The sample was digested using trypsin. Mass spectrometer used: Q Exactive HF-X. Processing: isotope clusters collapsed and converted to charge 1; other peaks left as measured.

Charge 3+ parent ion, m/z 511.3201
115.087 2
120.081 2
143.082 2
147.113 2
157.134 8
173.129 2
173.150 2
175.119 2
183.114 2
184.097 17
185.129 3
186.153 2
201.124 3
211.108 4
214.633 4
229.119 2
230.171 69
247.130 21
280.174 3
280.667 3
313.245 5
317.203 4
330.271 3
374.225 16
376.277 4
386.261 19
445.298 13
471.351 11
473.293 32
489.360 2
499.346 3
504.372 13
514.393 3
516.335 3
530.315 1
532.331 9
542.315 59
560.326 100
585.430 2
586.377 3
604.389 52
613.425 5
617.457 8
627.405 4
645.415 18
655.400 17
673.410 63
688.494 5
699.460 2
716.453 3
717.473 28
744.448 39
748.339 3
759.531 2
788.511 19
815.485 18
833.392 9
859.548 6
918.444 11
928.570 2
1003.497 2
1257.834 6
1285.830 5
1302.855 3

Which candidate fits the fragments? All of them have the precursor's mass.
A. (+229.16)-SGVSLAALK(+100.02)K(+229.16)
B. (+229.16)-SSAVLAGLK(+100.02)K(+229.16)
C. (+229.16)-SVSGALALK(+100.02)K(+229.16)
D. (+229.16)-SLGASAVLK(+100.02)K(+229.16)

It's A: (+229.16)-SGVSLAALK(+100.02)K(+229.16).

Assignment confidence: 0.90
What each peak is: b4 (560.326), cleaved tag (230.171), b5 (673.410), b4-H2O (542.315), y2 (604.389), b6 (744.448), b3 (473.293), y3 (717.473), y4 (788.511), a5 (645.415), b7 (815.485), b5-H2O (655.400), b2 (374.225), a3 (445.298), a4 (532.331), int LA-CO (157.134), y5 (859.548), y1 (376.277), b1 (317.203), y2-H2O (586.377), int LA (185.129), a6 (716.453), int SL (201.124), int SL-CO (173.129), int SL-H2O (183.114), int AA-CO (115.087), int AA (143.082), y3-H2O (699.460), b8 (928.570)